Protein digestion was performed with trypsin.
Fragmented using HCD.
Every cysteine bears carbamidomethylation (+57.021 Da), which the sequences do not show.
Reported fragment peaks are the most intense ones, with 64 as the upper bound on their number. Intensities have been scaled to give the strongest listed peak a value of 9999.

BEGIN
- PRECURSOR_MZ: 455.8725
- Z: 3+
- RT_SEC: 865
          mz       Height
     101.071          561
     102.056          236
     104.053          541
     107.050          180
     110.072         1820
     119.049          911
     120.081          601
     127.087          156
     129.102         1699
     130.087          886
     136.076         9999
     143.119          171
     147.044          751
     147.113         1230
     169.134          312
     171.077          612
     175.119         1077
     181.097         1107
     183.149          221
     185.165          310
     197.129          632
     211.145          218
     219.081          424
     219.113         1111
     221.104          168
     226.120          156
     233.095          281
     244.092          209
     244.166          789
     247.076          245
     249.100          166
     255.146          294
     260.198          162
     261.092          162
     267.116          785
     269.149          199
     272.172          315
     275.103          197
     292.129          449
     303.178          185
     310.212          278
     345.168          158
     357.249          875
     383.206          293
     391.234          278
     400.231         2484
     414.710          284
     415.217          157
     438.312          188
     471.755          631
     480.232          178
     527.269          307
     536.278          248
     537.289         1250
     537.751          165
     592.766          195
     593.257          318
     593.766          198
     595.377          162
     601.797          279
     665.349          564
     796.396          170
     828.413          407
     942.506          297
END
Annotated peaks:
101.07,imm. Q
104.05,imm. M
110.07,imm. H
136.08,imm. Y
175.12,y1
219.08,internal-DM-CO
226.12,internal-PQ
244.09,internal-QD
247.08,internal-DM
269.15,y4 2+
275.10,b2-NH3
292.13,b2
303.18,y2
383.21,y3-NH3
400.23,y3
414.71,y6 2+
480.23,y7 2+
537.29,y4
592.77,y9-H2O 2+
593.26,y9-NH3 2+
665.35,y5
828.41,y6
Likeliest peptide: YQDMYQHPQR (0.99)
Molecular formula: C59H84N18O18S
Theoretical neutral mass: 1364.5932 Da
Mass error: +1.8 ppm
Matched intensity: 54%
Cleavages seen: 8 of 9
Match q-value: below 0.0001
Measured neutral mass: 1364.596 Da
Order not fixed by the main ion series: Y1-Q2